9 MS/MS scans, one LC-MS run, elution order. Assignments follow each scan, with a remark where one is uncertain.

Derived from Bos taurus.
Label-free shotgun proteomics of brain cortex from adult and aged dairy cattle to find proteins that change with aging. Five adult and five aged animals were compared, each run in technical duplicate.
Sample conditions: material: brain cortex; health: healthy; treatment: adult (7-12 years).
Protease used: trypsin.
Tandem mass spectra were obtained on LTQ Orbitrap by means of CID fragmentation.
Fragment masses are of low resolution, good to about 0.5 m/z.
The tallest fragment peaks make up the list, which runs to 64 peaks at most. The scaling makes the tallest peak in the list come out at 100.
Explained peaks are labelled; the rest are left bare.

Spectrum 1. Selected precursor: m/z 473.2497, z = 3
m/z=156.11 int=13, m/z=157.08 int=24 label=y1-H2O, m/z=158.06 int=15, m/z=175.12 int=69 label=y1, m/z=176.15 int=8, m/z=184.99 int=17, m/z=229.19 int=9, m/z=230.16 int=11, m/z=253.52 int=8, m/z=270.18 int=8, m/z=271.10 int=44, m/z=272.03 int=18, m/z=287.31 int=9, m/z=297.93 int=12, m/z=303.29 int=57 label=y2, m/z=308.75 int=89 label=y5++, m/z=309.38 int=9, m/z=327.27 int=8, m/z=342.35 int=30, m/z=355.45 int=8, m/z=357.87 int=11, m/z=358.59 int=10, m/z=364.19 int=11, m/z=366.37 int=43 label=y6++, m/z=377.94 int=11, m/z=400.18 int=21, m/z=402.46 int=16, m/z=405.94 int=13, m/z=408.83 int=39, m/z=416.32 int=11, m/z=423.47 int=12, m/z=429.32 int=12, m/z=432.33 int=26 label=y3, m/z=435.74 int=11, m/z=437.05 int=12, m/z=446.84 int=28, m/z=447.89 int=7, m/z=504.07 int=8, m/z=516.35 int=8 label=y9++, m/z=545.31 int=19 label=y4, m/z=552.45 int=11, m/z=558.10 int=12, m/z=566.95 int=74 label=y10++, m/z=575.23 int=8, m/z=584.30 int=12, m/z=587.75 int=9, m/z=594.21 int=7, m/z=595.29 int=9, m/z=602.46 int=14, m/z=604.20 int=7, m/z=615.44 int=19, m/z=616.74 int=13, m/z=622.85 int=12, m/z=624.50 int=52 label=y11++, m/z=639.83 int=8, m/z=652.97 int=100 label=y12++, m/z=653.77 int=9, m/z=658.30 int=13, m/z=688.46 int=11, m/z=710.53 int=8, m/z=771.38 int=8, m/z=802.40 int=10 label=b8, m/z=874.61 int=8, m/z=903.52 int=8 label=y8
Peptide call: IGN(deam)TKGDDALEKR
How sure: high, 98%
Monoisotopic mass: 1416.7209 Da

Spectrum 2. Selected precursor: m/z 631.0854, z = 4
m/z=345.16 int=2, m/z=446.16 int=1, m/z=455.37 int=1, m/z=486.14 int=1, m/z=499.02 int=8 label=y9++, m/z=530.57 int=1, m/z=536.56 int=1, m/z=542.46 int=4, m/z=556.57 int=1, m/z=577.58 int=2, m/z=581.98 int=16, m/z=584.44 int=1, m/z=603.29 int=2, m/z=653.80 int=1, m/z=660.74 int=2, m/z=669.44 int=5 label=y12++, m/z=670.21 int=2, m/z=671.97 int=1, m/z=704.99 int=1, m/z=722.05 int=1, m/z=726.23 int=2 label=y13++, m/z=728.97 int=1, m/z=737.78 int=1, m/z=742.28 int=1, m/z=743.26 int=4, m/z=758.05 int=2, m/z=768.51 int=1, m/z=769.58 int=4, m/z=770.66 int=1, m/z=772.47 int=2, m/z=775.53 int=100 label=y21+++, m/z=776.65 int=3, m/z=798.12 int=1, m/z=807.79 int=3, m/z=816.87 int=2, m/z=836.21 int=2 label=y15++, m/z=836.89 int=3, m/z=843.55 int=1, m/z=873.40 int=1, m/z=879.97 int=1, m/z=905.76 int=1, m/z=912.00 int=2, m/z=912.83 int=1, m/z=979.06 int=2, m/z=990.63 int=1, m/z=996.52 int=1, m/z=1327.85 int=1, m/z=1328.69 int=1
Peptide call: TPPASLFHGYLPEN(deam)GVLRPEPTK
How sure: fairly high, 85%
Other candidates: something unlisted, very low, 15%
Monoisotopic mass: 2520.3013 Da

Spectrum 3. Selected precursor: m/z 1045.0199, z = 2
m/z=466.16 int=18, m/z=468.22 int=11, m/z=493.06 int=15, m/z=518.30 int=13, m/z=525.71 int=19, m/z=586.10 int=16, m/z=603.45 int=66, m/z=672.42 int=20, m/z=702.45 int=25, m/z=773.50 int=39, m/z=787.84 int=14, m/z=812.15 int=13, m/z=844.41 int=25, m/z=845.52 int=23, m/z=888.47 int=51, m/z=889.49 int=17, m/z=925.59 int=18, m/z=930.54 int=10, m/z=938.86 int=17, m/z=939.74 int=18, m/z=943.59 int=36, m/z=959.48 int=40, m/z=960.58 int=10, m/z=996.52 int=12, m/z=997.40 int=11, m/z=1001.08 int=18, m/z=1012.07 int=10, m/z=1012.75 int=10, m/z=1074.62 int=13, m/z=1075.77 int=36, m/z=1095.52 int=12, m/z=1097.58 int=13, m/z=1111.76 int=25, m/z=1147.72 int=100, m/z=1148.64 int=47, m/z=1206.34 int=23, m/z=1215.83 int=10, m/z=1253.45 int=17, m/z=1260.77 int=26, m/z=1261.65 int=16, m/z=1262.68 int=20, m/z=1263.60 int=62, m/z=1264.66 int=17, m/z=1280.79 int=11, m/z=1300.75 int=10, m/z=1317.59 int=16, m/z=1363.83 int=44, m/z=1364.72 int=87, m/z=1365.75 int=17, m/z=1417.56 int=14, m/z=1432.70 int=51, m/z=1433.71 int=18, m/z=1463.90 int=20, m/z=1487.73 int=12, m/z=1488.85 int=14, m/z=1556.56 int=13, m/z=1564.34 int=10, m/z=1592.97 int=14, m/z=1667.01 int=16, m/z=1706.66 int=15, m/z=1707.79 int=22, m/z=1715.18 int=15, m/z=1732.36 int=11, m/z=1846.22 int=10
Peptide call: none found

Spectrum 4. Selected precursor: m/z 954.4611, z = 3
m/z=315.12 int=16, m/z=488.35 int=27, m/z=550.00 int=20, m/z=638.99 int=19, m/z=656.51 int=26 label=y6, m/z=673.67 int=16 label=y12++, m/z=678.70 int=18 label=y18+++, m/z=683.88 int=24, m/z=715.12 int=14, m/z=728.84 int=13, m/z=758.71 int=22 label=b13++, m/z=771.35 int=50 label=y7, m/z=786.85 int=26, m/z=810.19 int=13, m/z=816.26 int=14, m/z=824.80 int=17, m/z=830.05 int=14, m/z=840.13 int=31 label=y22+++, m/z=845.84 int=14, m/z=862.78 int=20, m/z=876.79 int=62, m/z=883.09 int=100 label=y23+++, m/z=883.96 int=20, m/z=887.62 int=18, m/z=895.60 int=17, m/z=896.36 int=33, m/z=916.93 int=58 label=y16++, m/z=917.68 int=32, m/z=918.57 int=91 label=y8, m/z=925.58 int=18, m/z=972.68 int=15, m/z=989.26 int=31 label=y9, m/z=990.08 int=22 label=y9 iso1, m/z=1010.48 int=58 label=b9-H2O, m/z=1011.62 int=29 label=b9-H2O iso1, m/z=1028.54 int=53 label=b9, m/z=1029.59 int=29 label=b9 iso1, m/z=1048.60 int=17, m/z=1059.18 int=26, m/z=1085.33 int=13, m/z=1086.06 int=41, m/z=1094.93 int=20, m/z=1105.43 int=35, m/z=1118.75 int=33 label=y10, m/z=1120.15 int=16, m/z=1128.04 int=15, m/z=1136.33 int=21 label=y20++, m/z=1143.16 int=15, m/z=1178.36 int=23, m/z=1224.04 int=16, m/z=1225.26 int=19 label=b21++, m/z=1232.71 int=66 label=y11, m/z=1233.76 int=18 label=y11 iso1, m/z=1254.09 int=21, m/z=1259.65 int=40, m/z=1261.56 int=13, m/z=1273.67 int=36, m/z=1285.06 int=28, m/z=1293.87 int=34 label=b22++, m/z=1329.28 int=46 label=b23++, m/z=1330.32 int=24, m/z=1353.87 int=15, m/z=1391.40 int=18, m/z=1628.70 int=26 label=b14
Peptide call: VDEFVTHSLPFDQINEAFDLMHAGK via the M+1 peak
How sure: low, 55%
Other candidates: VDEFVTHSLPFDQIN(deam)EAFDLMHAGK, very low, 15%; VDEFVTHSLPFDQ(deam)INEAFDLMHAGK, very low, 15%; something unlisted, very low, 15%

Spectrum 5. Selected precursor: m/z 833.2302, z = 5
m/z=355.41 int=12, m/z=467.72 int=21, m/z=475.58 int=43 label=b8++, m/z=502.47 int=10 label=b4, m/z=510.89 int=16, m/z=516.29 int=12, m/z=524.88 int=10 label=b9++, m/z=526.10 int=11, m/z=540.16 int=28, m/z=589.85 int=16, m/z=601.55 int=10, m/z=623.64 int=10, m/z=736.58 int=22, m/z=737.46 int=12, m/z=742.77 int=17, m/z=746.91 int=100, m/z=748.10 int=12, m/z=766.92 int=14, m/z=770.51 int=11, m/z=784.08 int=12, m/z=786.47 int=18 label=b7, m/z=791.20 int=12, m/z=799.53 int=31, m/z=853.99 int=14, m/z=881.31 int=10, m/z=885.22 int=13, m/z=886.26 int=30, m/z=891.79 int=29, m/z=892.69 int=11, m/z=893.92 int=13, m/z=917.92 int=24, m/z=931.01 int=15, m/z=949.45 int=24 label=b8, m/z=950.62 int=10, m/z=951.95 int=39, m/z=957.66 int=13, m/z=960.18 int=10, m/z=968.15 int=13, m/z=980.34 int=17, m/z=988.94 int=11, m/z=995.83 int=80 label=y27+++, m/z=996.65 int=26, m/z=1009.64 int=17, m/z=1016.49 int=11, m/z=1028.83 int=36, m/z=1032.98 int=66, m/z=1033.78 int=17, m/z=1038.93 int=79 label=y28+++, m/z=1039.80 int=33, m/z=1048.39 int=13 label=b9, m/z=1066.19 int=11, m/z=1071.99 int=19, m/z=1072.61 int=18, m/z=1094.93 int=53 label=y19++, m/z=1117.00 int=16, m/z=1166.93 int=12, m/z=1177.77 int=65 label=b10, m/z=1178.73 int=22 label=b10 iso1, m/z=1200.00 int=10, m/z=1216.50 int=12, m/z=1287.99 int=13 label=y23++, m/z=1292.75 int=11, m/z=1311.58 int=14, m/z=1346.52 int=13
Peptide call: VMDRP(ox)GNYVEPTIVTGLDHDASIVHTETFAPILYVFK via the M+1 peak
How sure: medium, 65%
Other candidates: VM(ox)DRPGNYVEPTIVTGLDHDASIVHTETFAPILYVFK via the M+1 peak, very low, 10%; something unlisted, very low, 25%

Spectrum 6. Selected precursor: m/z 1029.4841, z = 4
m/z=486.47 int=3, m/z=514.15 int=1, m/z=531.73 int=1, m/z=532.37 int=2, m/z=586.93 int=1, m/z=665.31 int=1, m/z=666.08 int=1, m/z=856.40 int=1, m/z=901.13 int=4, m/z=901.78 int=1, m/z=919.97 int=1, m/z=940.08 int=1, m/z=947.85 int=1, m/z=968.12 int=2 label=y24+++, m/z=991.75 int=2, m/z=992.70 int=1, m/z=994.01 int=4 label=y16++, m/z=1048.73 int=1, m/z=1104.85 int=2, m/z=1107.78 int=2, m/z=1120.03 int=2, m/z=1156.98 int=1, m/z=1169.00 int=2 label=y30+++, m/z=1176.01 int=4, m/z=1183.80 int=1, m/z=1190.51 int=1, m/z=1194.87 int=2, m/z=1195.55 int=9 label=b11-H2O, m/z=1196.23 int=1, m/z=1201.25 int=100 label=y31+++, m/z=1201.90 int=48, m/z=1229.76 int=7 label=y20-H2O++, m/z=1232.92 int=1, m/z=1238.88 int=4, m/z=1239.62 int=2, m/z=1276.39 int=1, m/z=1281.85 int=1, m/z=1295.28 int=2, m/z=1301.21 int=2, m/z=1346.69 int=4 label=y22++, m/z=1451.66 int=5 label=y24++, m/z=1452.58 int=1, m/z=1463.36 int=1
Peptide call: LTWIPGDDNNSPITDYVVQFEEDQ(deam)FQPGVWHDHSK
How sure: very low, 35%
Other candidates: LTWIPGDDNNSPITDYVVQ(deam)FEEDQFQPGVWHDHSK, very low, 20%; LTWIPGDDNNSPITDYVVQFEEDQFQPGVWHDHSK via the M+1 peak, very low, 15%; LTWIPGDDNNSPITDYVVQFEEDQFQ(deam)PGVWHDHSK, very low, 10%; something unlisted, very low, 20%

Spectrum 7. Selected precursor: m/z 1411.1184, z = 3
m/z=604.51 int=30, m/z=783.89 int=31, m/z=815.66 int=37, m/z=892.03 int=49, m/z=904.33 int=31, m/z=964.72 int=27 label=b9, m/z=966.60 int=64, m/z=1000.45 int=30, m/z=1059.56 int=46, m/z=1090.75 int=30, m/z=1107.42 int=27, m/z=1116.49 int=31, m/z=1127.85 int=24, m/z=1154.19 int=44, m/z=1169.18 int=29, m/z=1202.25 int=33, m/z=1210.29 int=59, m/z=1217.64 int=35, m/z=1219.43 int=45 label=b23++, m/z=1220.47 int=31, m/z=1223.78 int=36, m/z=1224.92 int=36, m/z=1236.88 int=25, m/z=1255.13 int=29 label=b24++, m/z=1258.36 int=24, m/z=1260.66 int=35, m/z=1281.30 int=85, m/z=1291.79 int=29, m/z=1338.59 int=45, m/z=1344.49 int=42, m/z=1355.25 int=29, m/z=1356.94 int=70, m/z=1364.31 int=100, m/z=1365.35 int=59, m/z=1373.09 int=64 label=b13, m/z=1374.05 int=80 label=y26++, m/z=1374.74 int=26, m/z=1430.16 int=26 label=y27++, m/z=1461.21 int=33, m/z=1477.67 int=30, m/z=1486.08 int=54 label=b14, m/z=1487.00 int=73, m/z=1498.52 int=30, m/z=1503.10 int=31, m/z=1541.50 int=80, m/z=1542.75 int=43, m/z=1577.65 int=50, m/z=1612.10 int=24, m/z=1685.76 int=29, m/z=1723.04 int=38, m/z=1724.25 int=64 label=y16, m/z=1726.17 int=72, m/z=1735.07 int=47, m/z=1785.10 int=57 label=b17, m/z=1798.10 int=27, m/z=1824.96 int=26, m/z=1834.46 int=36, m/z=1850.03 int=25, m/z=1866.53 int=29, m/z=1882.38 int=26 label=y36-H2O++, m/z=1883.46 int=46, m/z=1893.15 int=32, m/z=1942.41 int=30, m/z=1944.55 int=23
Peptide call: LLSHSLLVTLASHLPSDFTPAVHASLDKFLAN(deam)VSTVLTSK
How sure: very low, 30%
Other candidates: LLSHSLLVTLASHLPSDFTPAVHASLDKFLANVSTVLTSK via the M+1 peak, very low, 20%; something unlisted, low, 50%

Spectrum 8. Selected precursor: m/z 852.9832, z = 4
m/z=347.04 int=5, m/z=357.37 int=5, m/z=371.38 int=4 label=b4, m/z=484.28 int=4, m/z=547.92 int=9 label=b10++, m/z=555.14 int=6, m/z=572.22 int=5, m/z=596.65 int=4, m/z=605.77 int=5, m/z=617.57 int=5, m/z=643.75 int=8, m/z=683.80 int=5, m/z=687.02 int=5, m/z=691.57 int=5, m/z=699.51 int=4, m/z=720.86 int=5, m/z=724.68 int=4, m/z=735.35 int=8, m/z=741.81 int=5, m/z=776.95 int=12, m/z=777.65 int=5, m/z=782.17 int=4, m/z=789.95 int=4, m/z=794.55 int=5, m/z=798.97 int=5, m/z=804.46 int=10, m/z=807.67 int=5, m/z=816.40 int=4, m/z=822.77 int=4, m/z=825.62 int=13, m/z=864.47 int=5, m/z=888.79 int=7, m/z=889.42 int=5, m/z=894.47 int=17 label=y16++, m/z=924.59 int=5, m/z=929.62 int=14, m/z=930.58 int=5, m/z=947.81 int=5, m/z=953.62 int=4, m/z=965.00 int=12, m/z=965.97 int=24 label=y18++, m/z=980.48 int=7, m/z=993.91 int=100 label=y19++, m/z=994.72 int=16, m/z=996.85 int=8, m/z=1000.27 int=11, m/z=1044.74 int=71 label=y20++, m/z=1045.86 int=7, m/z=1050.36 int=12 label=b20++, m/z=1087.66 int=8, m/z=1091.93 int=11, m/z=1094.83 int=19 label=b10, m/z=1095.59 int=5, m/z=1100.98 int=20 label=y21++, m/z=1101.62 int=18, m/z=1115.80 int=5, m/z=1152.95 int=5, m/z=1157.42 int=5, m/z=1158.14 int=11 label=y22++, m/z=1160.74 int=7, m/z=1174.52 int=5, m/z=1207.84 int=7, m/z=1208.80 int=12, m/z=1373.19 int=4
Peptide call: AVLSKEYGFVILTGAASFLMVTHLAIN(deam)VSKAR via the M+1 peak
How sure: medium, 65%
Other candidates: AVLSKEYGFVILTGAASFLMVTHLAINVSKAR via the M+2 peak, very low, 25%

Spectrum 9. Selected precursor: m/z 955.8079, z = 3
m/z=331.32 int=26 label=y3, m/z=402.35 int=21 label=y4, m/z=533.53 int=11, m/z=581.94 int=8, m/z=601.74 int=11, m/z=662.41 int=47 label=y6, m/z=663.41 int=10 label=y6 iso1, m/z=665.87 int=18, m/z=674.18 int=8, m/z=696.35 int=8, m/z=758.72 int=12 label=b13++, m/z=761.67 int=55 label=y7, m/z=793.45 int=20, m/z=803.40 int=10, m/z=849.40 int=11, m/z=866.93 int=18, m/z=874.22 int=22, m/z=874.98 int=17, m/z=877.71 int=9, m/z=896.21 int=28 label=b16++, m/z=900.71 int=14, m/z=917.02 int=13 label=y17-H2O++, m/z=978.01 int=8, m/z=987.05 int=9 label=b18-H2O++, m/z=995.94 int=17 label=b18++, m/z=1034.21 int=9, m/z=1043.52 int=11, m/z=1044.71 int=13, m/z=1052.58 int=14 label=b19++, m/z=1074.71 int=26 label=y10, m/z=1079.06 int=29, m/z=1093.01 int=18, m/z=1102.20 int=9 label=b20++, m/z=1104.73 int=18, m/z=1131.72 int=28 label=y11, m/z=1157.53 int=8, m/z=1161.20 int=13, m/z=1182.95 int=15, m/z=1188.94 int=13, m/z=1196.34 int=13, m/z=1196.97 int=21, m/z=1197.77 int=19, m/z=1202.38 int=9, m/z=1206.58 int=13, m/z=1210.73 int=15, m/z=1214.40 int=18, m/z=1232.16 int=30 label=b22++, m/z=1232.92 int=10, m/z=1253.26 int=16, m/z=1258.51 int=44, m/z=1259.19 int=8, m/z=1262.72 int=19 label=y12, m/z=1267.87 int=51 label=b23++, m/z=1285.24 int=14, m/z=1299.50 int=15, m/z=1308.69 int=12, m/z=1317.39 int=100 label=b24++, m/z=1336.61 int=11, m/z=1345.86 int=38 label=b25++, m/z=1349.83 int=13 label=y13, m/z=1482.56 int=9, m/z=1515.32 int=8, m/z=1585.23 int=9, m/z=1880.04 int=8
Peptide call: LQGTHYSVQSDIWSMGLSLVEMAVGR via the M+1 peak
How sure: fairly high, 90%
Monoisotopic mass: 2863.3997 Da